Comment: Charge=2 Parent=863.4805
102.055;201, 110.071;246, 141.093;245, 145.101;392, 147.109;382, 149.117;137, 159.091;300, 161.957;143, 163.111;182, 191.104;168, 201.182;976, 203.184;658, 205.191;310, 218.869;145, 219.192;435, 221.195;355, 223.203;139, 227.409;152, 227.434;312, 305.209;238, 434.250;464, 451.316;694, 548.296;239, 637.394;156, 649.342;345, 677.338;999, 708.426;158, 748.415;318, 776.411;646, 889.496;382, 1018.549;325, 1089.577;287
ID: (+304.21)-ENEVLEAWK(+304.21) [almost certain, 99%]
PTMs: an iTRAQ 8-plex tag on the N-terminus and an iTRAQ 8-plex tag on K9 | Molecular formula: C64[13C]14H124N18[15N]2O23 | Share of listed intensity explained: 52% | Source protein: Spectrin beta chain (SPTBN1, A0A8C2XT25) | Location: 1922-1930
Identified fragments: y1 at 451.32; y2 at 637.39; y3 at 708.43; b1 at 434.25; b2 at 548.30; b3 at 677.34; b4 at 776.41; b5 at 889.50; b6 at 1018.55; b7 at 1089.58; a3 at 649.34; a4 at 748.42; imm(E) at 102.06; imm(W) at 159.09; whole tag at 305.21

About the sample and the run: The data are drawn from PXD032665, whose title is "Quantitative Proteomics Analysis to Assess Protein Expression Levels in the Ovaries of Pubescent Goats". Origin (species): Capra hircus. Recorded for this sample: strain: Anhui white goat; material: ovary; itraq mix: prepubertal and pubertal ovaries. Protein cleavage by trypsin. The instrument used was Q Exactive HF.